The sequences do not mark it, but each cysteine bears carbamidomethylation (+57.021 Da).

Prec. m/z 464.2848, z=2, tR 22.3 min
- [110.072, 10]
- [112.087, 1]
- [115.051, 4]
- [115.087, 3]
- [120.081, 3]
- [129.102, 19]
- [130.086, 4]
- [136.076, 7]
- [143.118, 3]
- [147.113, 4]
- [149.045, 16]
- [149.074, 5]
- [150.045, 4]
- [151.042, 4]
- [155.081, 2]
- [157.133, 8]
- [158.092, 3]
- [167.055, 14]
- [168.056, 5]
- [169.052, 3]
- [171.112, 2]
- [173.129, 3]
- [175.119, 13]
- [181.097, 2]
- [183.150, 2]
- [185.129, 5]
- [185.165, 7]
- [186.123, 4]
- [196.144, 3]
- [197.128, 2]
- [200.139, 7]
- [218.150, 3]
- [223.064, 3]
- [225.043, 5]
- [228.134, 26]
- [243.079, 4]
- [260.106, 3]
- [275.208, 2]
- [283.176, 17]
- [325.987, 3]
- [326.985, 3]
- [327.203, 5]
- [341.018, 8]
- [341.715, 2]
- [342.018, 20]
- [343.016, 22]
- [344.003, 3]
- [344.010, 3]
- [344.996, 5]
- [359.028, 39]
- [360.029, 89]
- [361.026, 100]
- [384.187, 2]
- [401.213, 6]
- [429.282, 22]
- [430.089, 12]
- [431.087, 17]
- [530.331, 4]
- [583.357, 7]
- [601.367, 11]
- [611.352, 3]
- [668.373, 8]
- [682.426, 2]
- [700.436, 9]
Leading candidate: (+43.01)-ALVATPGKK
Probability: 0.85
Next best: nothing close
Molecular formula: C41H74N12O12
Monoisotopic mass: 926.5549 Da
Share of listed intensity explained: 20%
Backbone bonds with an ion: 7 of 8
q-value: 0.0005
Measured neutral mass: 926.555 Da
Order not shown by the fragments: P6-G7
Identified fragments:
ion	m/z
b1	115.05
y1-H2O	129.10
y1-NH3	130.09
y1	147.11
a2	200.14
b2	228.13
y2	275.21
b3	327.20
y7-H2O++	341.72
y4	429.28
y5	530.33
y6-H2O	583.36
y6	601.37
y7-H2O	682.43
y7	700.44

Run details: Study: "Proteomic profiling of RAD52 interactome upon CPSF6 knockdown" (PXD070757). Taxonomy: Homo sapiens. Recorded for this sample: strain: HEK293T; material: cells; genotype: control shRNA; extract: anti-FLAG immunoprecipitation. Digested with trypsin. Instrument used: Q Exactive. Fragmentation used: HCD.